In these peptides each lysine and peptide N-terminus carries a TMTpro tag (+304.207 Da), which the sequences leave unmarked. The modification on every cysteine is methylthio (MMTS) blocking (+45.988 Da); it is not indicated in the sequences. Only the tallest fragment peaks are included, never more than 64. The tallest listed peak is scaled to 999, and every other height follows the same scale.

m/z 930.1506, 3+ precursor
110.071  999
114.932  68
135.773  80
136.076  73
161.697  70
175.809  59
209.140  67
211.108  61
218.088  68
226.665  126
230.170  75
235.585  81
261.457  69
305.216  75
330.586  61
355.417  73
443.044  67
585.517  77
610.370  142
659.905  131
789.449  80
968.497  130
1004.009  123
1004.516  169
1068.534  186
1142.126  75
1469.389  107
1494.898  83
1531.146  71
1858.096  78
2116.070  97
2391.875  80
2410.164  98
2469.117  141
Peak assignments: y9 at 968.497, b5^2 at 610.370, b6^2 +V at 659.905, b12^2 at 1004.009, b13^2 +E at 1068.534, immonium H at 110.071, whole tag at 305.216, b12^2 M+1 at 1004.516
Sequences that fit: {"SFTFKVEEEDDAEHVLALT": "90%"}
Modified residues: only the fixed ones | Chemical formula: C113[13C]14H196N24[15N]4O41 | Mass error: -5.9 ppm | Explained intensity: 48% | Bonds covered: 5 of 18 | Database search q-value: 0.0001 | Organism: Homo sapiens | Order not fixed by the main ion series: S1-K5, E7-D10, D11-A12, H14-T19

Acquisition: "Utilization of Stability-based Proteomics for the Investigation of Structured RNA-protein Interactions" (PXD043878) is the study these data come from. The sample analysed here came from Homo sapiens. Conditions of this sample: strain: LNCaP; material: nuclear lysate. Digestion protease: trypsin. These are HCD spectra acquired on Orbitrap Exploris 480.